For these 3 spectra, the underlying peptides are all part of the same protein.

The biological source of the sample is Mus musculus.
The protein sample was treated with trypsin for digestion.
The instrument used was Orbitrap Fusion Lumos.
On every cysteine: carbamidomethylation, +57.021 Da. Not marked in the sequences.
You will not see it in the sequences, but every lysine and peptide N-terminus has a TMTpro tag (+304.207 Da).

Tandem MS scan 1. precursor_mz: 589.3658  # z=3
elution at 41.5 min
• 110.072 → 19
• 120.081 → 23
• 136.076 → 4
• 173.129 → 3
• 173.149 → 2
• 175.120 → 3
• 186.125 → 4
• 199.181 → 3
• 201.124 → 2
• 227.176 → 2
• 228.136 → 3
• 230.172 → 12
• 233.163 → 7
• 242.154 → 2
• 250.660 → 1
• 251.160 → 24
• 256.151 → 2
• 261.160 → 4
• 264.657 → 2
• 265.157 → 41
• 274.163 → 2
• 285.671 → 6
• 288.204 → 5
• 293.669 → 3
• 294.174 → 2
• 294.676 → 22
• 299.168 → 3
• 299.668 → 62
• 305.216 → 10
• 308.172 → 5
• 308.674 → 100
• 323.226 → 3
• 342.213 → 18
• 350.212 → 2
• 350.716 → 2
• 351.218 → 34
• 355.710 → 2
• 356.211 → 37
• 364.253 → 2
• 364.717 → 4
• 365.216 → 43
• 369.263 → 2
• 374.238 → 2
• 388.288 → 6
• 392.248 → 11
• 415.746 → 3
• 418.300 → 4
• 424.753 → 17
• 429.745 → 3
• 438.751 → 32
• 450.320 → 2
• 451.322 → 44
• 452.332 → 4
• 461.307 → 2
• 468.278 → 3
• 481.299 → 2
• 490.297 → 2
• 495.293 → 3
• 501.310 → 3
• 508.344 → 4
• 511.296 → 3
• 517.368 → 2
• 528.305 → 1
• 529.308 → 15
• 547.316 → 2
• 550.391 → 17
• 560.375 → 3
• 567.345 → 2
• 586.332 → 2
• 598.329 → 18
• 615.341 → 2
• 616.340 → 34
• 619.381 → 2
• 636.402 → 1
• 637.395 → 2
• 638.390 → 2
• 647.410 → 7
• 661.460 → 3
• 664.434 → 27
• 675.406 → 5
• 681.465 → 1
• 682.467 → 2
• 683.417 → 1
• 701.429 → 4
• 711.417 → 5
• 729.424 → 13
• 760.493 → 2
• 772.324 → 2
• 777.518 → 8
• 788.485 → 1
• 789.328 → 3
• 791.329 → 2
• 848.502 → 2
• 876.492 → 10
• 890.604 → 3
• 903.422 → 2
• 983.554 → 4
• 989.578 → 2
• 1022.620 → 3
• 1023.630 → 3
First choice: SHSIFLINVK (firm, 99%)
Labelled peaks: 110.072 (imm H), 120.081 (imm F), 173.129 (int. SI-CO), 199.181 (int. LI-CO), 201.124 (int. SI), 227.176 (int. LI), 228.136 (int. IN), 256.151 (b2-H2O++), 261.160 (int. IF), 265.157 (b2++), 299.668 (b3-H2O++), 305.216 (tag ion), 308.674 (b3++), 356.211 (b4-H2O++), 364.253 (a1), 365.216 (b4++), 392.248 (b1), 429.745 (b5-H2O++), 438.751 (b5++), 451.322 (y1), 495.293 (b6++), 501.310 (a2), 511.296 (b2-H2O), 529.308 (b2), 550.391 (y2), 598.329 (b3-H2O), 616.340 (b3), 647.410 (y3-NH3), 664.434 (y3), 701.429 (a4), 711.417 (b4-H2O), 729.424 (b4), 760.493 (y4-NH3), 777.518 (y4), 848.502 (a5), 876.492 (b5), 890.604 (y5), 989.578 (b6)

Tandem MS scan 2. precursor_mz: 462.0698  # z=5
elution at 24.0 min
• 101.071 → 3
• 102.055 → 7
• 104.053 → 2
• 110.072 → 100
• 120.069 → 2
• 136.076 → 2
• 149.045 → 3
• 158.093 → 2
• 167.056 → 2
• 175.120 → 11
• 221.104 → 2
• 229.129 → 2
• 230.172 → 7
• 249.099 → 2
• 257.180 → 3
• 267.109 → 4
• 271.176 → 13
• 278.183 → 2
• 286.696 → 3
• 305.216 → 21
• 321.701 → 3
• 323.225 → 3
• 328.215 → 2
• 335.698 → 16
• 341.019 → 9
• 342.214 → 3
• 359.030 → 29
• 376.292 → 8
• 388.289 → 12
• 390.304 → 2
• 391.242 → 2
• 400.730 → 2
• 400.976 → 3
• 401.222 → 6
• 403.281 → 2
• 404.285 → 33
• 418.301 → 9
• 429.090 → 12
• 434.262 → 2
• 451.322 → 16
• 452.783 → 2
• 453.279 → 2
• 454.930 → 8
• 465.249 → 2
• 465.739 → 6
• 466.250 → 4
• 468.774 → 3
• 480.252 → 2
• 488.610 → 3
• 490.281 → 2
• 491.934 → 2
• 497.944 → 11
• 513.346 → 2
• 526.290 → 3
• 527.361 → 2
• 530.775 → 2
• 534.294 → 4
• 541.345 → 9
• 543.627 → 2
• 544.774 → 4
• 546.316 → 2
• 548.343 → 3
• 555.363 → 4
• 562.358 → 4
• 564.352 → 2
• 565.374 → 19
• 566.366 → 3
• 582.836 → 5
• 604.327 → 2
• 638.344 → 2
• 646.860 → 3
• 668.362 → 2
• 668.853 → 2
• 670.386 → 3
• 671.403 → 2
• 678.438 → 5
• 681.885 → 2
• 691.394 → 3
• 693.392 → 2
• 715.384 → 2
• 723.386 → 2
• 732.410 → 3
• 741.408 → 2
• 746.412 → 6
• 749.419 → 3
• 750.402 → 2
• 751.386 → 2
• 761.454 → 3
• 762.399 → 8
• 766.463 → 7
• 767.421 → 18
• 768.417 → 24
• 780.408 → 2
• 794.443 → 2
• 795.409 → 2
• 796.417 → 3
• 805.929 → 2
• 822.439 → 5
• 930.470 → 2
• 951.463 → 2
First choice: VHEMEKEHLNK (firm, 99%)
Labelled peaks: 102.055 (imm E), 104.053 (imm M), 110.072 (imm H), 249.099 (int. HE-H2O), 267.109 (int. HE), 271.176 (b2++), 305.216 (tag ion), 335.698 (b3++), 376.292 (a1), 401.222 (b4++), 404.285 (b1), 451.322 (y1), 454.930 (b6+++), 465.739 (b5++), 497.944 (b7+++), 513.346 (a2), 541.345 (b2), 543.627 (b8+++), 546.316 (y8+++), 548.343 (y2-NH3), 562.358 (int. EK), 670.386 (b3), 681.885 (b6++), 691.394 (int. EKE), 693.392 (int. MEK), 746.412 (b7++), 822.439 (int. EMEK), 930.470 (b5)

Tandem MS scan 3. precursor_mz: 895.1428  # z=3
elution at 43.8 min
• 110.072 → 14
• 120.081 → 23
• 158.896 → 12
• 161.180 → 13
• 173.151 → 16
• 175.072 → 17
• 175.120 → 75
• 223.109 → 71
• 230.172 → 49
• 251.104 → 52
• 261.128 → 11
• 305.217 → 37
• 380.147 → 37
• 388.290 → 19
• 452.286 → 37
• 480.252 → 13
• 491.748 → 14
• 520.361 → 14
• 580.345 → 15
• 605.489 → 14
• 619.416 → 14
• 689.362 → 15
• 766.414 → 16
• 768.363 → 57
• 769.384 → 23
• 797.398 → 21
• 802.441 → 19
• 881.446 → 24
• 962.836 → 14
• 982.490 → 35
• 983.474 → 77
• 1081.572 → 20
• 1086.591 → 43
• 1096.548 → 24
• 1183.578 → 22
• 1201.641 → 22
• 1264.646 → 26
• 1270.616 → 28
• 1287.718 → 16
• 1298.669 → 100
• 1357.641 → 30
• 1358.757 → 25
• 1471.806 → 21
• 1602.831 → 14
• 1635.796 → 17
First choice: FQGEDTVMIASKPYAFDR (firm, 99%)
Labelled peaks: 120.081 (imm F), 175.120 (y1), 305.217 (tag ion), 452.286 (b1), 580.345 (b2), 766.414 (b4), 768.363 (y6), 881.446 (b5), 982.490 (b6), 1081.572 (b7), 1287.718 (y8), 1358.757 (y9), 1471.806 (y10)

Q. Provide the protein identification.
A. Kinesin-1 heavy chain (Kif5b, Q61768).

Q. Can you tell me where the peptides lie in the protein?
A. FQGEDTVMIASKPYAFDR (33-50), SHSIFLINVK (204-213), VHEMEKEHLNK (680-690).

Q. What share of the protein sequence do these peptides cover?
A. Together they cover 39 out of 963 residues (4%).